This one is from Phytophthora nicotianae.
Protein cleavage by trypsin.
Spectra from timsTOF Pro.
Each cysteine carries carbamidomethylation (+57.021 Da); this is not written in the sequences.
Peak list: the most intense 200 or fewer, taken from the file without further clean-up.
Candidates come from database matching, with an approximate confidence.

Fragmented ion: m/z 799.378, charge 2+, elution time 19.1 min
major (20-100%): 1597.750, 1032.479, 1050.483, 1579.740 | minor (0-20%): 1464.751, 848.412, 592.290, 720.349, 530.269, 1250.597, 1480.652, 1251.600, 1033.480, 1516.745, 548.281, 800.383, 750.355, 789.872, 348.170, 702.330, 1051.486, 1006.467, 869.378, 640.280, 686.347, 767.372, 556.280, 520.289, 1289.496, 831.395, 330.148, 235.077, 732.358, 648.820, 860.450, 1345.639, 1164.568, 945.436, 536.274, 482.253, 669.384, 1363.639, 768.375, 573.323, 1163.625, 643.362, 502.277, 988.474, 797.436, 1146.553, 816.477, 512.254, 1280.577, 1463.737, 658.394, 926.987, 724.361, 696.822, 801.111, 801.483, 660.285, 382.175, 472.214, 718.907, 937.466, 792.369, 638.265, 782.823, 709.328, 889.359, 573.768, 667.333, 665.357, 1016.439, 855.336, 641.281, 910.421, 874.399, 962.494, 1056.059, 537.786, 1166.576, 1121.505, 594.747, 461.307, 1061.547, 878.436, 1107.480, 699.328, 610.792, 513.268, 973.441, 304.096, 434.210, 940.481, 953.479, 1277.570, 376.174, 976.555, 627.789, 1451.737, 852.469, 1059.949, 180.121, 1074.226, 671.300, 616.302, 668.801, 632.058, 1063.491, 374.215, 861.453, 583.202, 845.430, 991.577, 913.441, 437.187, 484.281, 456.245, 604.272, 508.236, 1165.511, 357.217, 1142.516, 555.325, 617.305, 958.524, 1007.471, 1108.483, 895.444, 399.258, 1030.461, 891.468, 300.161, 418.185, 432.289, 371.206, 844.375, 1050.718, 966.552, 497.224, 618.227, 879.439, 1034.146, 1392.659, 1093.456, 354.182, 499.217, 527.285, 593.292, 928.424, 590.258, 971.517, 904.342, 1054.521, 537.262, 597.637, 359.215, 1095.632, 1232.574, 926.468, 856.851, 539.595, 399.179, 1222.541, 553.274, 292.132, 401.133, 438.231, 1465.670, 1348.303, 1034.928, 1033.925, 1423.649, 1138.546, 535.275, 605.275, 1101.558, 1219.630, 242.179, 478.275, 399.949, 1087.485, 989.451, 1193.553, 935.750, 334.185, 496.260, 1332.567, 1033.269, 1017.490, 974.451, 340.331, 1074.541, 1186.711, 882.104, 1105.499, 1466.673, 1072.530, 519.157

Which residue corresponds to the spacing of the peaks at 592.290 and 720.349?
Gap: 128.059 | Match: glutamine (Q) | Residue mass: 128.059

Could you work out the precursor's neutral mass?
Mass (neutral) 1596.741 Da, computed as (m/z − 1.00728) × 2.

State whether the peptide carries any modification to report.
Yes. Modification entry: oxidation on M1 and oxidation on W6.

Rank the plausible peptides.
M[Oxidation]SLSLW[Oxidation]QQGTCVR
Assignment confidence: 90%

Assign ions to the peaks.
434.210 [y3], 535.275 [y4], 592.290 [y5], 720.349 [y6], 848.412 [y7], 1050.483 [y8], 1250.597 [y10], 235.077 [b2], 548.281 [b5], 750.355 [b6], 1006.467 [b8], 1063.491 [b9], 1423.649 [b12], 702.330 [y6-H2O], 831.395 [y7-NH3], 1032.479 [y8-H2O], 1146.553 [y9-NH3], 573.768 [y9-NH3++], 1232.574 [y10-H2O], 330.148 [b3-H2O], 484.281 [b5-CH4SO], 530.269 [b5-H2O], 988.474 [b8-H2O], 989.451 [b8-NH3], 1597.750 [precursor], 593.292 [y5 13C], 1007.471 [b8 13C], 1033.480 [y8-H2O 13C], 1051.486 [y8 13C], 1251.600 [y10 13C]